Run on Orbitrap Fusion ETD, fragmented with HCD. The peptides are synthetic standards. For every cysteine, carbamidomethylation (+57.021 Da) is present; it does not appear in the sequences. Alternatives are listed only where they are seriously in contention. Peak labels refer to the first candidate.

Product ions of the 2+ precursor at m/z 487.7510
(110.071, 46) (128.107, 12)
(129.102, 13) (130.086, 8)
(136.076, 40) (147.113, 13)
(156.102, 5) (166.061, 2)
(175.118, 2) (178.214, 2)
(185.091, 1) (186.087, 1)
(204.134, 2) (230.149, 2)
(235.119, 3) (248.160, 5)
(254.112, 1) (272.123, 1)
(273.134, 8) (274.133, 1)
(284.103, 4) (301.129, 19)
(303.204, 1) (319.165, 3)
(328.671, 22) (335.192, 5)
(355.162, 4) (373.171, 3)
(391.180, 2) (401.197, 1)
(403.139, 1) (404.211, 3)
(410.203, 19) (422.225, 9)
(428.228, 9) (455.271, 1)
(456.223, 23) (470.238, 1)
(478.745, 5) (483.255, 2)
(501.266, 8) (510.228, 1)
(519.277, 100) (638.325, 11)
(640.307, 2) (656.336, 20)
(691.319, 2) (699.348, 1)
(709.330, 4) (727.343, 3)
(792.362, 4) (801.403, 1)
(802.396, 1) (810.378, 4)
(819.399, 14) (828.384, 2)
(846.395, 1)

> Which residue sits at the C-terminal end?
That is lysine (K).

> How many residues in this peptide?
Number of residues: 8.

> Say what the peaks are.
147.113 (y1), 248.160 (y2), 335.192 (y3), 422.225 (y4), 519.277 (y5), 656.336 (y6), 328.671 (y6(2+)), 819.399 (y7), 410.203 (y7(2+)), 156.102 (b1), 319.165 (b2), 456.223 (b3), 640.307 (b5), 727.343 (b6), 828.384 (b7), 129.102 (y1-18), 130.086 (y1-17), 230.149 (y2-18), 404.211 (y4-18), 501.266 (y5-18), 638.325 (y6-18), 401.197 (y7-18(2+)), 709.330 (b6-18), 810.378 (b7-18), 128.107 (a1), 428.228 (a3), 699.348 (a6), 478.745 (prec-18(2+)), 185.091 (internal PS), 235.119 (internal HP), 254.112 (internal PSS-18), 272.123 (internal PSS), 273.134 (internal YH-28), 301.129 (internal YH), 373.171 (internal PSST), 110.071 (Imm-H), 136.076 (Imm-Y)

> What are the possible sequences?
(+42.01)-LYHPSSTK
Confidence in the match: 90%
Alternative assignments: nothing close

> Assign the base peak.
The ion y5 gives the peak at m/z 519.277; it corresponds to the last 5 residues (PSSTK), charge 1+.

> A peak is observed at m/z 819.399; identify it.
m/z 819.399 is identified as y7, representing the last 7 residues (YHPSSTK), charge 1+.

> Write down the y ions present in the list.
y1, y2, y3, y4, y5, y6 and y7.